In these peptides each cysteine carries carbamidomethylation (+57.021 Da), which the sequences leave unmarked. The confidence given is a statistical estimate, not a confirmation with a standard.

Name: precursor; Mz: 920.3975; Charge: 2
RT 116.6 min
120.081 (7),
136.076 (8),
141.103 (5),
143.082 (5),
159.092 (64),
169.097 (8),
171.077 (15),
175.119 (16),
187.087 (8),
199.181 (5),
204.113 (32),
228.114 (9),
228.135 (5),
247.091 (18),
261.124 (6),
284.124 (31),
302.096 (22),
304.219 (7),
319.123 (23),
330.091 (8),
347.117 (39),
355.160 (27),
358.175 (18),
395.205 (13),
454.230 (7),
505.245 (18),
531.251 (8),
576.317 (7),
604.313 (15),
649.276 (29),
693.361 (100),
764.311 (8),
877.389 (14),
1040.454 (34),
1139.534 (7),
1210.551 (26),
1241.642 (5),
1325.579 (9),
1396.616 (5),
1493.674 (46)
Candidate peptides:
1. WCPADAVYLDSEEER: confident
Theoretical neutral mass: 1838.7781 Da
Share of listed intensity explained: 55%
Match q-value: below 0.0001
Protein: Protein-glutamine gamma-glutamyltransferase 2 (TGM2, P21980)
Protein's organism: Homo sapiens
Precursor neutral mass: 1838.780 Da
Cleavage: one end was not made by the enzyme
Matched peaks:
175.119  y1
649.276  y5
764.311  y6
877.389  y7
1040.454  y8
1139.534  y9
1210.551  y10
1325.579  y11
1396.616  y12
1493.674  y13
347.117  b2
319.123  a2
141.103  internal PA-CO
169.097  internal PA
284.124  internal PAD
355.160  internal PADA
454.230  internal PADAV
136.076  imm(Y)
159.092  imm(W)

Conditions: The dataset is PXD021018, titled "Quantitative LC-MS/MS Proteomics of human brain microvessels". The sample under study is from Homo sapiens. Digestion: trypsin. Tandem mass spectra were obtained on Q Exactive HF by means of HCD fragmentation.